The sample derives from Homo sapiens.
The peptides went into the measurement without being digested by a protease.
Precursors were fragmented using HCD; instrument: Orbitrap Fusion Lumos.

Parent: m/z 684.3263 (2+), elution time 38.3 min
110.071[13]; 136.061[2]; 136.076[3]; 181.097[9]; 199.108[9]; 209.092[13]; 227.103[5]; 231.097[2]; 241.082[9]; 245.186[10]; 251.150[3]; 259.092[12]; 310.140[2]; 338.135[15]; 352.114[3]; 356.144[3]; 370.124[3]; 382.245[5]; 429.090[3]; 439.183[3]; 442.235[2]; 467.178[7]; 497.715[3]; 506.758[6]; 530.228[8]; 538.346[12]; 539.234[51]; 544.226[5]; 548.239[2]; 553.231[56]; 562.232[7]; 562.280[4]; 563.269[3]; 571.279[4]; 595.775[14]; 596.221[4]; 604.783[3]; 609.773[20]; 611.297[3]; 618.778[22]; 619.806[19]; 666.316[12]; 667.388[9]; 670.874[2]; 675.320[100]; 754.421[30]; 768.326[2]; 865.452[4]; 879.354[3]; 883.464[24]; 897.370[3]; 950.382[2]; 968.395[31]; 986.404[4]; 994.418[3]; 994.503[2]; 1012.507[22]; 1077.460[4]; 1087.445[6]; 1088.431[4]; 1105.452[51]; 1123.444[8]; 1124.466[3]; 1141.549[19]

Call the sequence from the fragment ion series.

The precursor appears at m/z 684.3263 with charge 2+; its neutral mass is 1366.638 Da.

y series read C-terminus first; origin at water plus a proton (19.018):
y2 245.186: +226.168 = tentatively L/I + L/I
y3 382.245: +137.059 = H
y4 538.346: +156.101 = R
y5 667.388: +129.042 = E
y6 754.421: +87.033 = S
y7 883.464: +129.043 = E
y8 1012.507: +129.043 = E
y9 1141.549: +129.042 = E
What is left from the last y ion to MH+: 226.10 = a gap that could be E + P

Here is the b series, read from the N-terminus and starting from a proton (1.007):
b2 227.103: +226.096 = a gap that could be E + P
b3 356.144: +129.041 = E
b(n) 986.404: +630.260 = an unassigned stretch
Mass difference, last b ion to MH+ minus H2O: 363.23 = an unassigned stretch

Together the steps give <226.096>EEESERH<226.168>, with each open stretch written as its mass.

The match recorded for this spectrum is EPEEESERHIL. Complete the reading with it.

EP weighs 226.095, for the gap of 226.096.
IL weighs 226.168, for the gap of 226.168.
Total: 1366.636 Da calculated, 1366.638 Da from the precursor.

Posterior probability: 99%
What each peak is:
110.07  H immonium
199.11  a2
209.09  b2-H2O
227.10  b2
231.10  EE-CO internal
241.08  EE-H2O internal
245.19  y2
251.15  HI internal
259.09  EE internal
338.14  b3-H2O
356.14  b3
382.25  y3
442.24  y7++
467.18  b4-H2O
506.76  y8++
538.35  y4
553.23  b9-H2O++
562.23  b9++
571.28  y9++
596.22  b5-H2O
609.77  b10-H2O++
611.30  y10-NH3++
618.78  b10++
619.81  y10++
667.39  y5
675.32  precursor-H2O++
754.42  y6
865.45  y7-H2O
883.46  y7
968.40  b8-H2O
986.40  b8
994.50  y8-H2O
1012.51  y8
1105.45  b9-H2O
1141.55  y9